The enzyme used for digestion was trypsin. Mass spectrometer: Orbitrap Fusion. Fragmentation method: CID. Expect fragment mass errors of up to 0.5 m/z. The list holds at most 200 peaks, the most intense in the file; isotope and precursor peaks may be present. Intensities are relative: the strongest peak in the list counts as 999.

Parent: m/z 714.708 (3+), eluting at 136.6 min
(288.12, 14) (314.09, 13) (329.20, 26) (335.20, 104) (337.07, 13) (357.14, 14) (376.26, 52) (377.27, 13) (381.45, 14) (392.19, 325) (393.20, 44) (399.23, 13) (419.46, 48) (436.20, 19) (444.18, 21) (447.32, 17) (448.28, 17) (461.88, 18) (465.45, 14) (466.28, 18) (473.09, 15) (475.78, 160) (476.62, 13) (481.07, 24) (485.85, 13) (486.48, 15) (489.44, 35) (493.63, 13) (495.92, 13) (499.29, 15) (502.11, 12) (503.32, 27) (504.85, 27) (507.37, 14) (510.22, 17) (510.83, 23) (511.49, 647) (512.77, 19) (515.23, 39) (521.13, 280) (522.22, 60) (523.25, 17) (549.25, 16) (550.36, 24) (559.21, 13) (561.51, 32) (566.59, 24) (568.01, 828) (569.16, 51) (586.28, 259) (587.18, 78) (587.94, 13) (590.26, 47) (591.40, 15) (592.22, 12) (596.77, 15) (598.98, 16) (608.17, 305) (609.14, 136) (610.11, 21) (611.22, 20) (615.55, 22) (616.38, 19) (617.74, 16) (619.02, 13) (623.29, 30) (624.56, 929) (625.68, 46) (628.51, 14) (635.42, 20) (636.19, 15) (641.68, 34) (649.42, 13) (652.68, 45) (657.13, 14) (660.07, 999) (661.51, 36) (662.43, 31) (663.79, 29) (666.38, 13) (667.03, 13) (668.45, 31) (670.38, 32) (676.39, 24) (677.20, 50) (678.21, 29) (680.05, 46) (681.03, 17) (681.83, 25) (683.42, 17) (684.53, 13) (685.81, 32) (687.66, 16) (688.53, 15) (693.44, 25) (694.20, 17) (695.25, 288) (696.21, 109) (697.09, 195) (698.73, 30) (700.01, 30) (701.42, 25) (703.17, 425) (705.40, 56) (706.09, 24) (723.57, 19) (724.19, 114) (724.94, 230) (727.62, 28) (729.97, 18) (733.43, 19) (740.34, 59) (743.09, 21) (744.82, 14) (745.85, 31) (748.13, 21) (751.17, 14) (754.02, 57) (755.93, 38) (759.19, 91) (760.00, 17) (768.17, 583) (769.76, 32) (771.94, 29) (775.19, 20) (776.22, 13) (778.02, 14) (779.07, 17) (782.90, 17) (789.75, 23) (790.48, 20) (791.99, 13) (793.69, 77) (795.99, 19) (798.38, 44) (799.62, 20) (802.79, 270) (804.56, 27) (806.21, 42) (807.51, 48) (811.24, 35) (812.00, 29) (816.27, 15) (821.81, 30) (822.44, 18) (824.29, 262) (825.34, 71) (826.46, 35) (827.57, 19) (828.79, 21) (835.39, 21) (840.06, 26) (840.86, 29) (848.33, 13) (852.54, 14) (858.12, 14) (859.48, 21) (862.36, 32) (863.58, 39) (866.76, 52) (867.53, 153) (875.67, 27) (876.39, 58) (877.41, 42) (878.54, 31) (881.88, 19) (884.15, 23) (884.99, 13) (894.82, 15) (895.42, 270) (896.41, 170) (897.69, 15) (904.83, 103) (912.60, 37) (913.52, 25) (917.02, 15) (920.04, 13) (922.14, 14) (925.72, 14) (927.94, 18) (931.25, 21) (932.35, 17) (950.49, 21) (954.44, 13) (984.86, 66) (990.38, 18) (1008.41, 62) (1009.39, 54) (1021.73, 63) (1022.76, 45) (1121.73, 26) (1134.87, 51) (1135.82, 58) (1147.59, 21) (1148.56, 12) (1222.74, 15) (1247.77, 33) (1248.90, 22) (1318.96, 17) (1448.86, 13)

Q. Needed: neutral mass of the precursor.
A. The value is 2141.102 Da, the product of (m/z − 1.00728) and 3.

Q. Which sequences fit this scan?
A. [TMT6plex]-VDAAPGPLALLAESSEGC[Carbamidomethyl]R
Match confidence: 0.99

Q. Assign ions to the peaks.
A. 329.20 is b1+, 335.20 is y2+, 392.19 is y3+, 393.20 is y3+ isotope, 444.18 is b2+, 475.78 is b8++, 511.49 is b9++, 515.23 is b3+, 521.13 is y4+, 522.22 is y4+ isotope, 568.01 is b10++, 586.28 is b4+, 587.18 is b4+ isotope, 590.26 is y5-H2O+, 591.40 is y5-H2O+ isotope, 608.17 is y5+, 609.14 is y5+ isotope, 624.56 is b11++, 660.07 is b12++, 677.20 is y6-H2O+, 695.25 is y6+, 696.21 is y6+ isotope, 724.19 is b13++, 740.34 is b6+, 759.19 is b14-H2O++, 768.17 is b14++, 824.29 is y7+, 825.34 is y7+ isotope, 895.42 is y8+, 896.41 is y8+ isotope, 904.83 is b17++, 950.49 is b8+, 1008.41 is y9+, 1247.77 is b11+, 1248.90 is b11+ isotope

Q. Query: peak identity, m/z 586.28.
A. Peak m/z 586.28 -> b4+: the first 4 residues (VDAA), charge 1+.

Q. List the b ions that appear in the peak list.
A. b1, b2, b3, b4, b6, b8, b9, b10, b11, b12, b13, b14 and b17.

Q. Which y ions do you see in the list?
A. y2, y3, y4, y5, y6, y7, y8 and y9.

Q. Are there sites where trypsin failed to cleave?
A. Count: 0.